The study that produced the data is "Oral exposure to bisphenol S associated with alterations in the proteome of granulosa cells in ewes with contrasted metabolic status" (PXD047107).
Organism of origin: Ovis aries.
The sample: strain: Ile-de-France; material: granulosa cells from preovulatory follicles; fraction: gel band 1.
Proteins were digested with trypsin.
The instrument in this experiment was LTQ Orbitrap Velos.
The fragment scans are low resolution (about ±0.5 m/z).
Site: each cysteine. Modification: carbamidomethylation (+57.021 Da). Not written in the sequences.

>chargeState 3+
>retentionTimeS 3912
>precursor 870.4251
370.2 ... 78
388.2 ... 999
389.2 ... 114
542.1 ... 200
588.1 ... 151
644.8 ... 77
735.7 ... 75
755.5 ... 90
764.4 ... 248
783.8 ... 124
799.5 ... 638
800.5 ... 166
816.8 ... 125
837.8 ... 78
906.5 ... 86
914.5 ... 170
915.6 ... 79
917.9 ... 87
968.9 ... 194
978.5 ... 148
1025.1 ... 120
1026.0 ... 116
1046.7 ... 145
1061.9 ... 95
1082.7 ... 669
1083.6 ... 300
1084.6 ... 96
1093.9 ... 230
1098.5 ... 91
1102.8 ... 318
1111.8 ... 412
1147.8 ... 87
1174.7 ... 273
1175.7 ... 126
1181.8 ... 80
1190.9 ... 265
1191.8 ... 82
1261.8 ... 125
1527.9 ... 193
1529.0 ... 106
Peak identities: 370.2 [y(4)-H2O], 388.2 [y(4)], 389.2 [y(4) 13C], 588.1 [y(11)(2+)], 735.7 [y(7)], 816.8 [b(15)(2+)], 978.5 [y(9)], 1046.7 [b(8)], 1061.9 [b(19)(2+)], 1102.8 [b(20)-H2O(2+)], 1111.8 [b(20)(2+)], 1147.8 [b(9)], 1174.7 [y(11)], 1175.7 [y(11) 13C], 1261.8 [y(12) or b(11)]
Assignment: YYRITYGETGGSSPVQDFTVPGSK (prob. 90%)
Modifications: none
Theoretical neutral mass: 2608.2445 Da
Precursor mass error: +3.4 ppm
Share of listed intensity explained: 42%
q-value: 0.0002
Neutral mass: 2608.253 Da
Residues whose order the peaks leave open: Y1-E8, G10-S13, P14-V15, Q16-D17, F18-T19, P21-K24